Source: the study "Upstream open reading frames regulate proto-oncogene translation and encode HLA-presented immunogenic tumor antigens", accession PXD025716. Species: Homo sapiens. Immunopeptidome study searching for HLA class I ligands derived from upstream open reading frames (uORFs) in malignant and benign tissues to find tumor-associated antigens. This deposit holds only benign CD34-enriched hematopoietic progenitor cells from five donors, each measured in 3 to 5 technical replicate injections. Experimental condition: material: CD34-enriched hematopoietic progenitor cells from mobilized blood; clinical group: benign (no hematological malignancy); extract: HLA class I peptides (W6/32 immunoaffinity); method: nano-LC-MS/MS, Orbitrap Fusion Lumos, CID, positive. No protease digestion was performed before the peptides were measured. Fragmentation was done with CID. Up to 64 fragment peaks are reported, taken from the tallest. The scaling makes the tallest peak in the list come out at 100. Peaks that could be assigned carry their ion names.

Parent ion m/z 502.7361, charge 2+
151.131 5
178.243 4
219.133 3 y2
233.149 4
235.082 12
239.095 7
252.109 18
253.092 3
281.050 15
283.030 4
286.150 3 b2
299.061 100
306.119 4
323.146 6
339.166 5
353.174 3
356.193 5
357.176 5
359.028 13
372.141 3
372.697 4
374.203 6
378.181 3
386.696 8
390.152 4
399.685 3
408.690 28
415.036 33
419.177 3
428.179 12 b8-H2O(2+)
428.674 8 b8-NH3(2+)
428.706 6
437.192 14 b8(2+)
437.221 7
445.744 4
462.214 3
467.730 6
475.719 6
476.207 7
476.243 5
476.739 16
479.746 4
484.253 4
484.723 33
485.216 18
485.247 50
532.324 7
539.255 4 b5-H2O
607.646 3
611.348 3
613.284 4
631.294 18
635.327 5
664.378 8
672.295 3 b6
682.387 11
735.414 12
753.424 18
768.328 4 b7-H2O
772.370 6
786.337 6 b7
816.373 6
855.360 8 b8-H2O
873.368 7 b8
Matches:
  ERSPSDNSL	probable
Monoisotopic mass: 1003.4571 Da
Explained intensity: 11%
Measured neutral mass: 1003.458 Da
Order not fixed by the main ion series: E1-R2, S3-D6